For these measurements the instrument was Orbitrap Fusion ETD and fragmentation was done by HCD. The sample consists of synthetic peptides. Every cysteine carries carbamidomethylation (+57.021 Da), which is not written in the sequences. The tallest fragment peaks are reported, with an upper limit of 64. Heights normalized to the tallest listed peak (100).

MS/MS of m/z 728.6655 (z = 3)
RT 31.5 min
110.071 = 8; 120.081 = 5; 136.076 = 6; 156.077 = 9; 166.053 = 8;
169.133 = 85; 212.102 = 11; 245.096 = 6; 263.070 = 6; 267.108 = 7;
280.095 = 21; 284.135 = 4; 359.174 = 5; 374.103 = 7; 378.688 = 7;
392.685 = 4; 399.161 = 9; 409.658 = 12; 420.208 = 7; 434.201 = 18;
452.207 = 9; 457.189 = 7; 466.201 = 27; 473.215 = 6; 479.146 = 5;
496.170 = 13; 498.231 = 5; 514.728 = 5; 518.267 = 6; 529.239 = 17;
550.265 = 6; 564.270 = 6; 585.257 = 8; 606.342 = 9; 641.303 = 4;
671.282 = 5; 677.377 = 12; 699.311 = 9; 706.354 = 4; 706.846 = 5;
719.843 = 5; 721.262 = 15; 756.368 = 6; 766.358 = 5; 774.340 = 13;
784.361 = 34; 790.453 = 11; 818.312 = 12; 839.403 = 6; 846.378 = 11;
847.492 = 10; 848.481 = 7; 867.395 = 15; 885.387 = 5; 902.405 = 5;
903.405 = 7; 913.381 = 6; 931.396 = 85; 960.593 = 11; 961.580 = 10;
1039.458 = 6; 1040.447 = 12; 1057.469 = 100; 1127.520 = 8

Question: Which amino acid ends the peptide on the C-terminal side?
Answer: H (histidine).

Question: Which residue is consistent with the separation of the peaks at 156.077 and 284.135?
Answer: Measured gap 128.058 versus residue mass 128.059: a match to glutamine (Q).

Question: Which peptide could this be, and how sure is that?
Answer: LPHSEGYM[Oxidation]PVPNFNSVDQH
Estimated probability: 99%

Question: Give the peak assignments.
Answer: 156.08 (y1), 284.14 (y2), 399.16 (y3), 498.23 (y4), 585.26 (y5), 699.31 (y6), 846.38 (y7), 1057.47 (y9), 529.24 (y9(2+)), 784.36 (b7), 392.69 (b7(2+)), 931.40 (b8), 466.20 (b8(2+)), 514.73 (b9(2+)), 1127.52 (b10), 267.11 (y2-17), 1039.46 (y9-18), 1040.45 (y9-17), 766.36 (b7-18), 867.40 (b8-64), 913.38 (b8-18), 756.37 (a7), 903.41 (a8), 212.10 (internal PN), 245.10 (internal M[Oxidation]P), 359.17 (internal PNF), 473.22 (internal PNFN), 671.28 (internal PHSEGY), 110.07 (immonium H), 120.08 (immonium F), 136.08 (immonium Y)